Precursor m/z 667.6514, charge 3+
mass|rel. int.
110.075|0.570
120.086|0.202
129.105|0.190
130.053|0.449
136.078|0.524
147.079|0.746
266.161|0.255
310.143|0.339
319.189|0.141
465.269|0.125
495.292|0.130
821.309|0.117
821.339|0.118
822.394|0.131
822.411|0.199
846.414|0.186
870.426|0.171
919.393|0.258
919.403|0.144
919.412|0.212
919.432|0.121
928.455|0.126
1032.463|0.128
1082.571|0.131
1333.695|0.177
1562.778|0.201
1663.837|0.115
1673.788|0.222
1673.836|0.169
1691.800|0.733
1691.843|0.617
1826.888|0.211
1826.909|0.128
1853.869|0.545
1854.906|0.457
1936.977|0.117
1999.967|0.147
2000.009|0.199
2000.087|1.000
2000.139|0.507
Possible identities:
#1 HKAQVEEFLAQHGSEYQ 99%
PTMs: none
Chemical formula: C88H129N25O29
Calculated monoisotopic mass: 1999.9388 Da
Mass error: -3.2 ppm
Explained intensity: 54%
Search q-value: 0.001
Protein: Procollagen-lysine,2-oxoglutarate 5-dioxygenase 1 (PLOD1, Q02809)
Protein positions: 329-345
Species: Homo sapiens
Neutral mass: 1999.932 Da
Residues the ladder does not order: H1-K2, A3-Q4, V5-E7, A10-S14
Annotated peaks:
  110.075 a1
  130.053 y1-NH3
  136.078 Imm-Y
  147.079 y1
  266.161 b2
  310.143 y2
  319.189 b3-H2O
  465.269 b4
  822.411 b7
  846.414 b15²⁺
  919.393 y8
  919.432 b16-NH3²⁺
  1032.463 y9
  1082.571 b9
  1562.778 b14
  1663.837 a15
  1673.788 b15-H2O
  1691.800 b15
  1826.888 a16
  1854.906 b16

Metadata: Species sampled: Homo sapiens. HLA-DQ-bound peptides were purified with an HLA-DQ-specific antibody from 16 HLA-homozygous B lymphoblastoid cell lines covering 14 frequent HLA-DQ molecules. The data were used to train and evaluate a peptide presentation predictor and to test whether trans-only HLA-DQ alpha/beta variants contribute to the HLA-DQ immunopeptidome. Each cell line's eluate was fractionated by reversed-phase HPLC, and each fraction was run separately. Experimental condition: run type: fraction series; strain: IHW09100; material: HLA-homozygous B lymphoblastoid cells; medium: RPMI with 15% fetal bovine serum and sodium pyruvate; extract: HLA-DQ-bound peptides (SPVL3 antibody affinity eluate); fraction: RP-HPLC fraction 20. Take into account that no protease digestion was applied to these peptides. MS/MS acquired on TripleTOF 5600.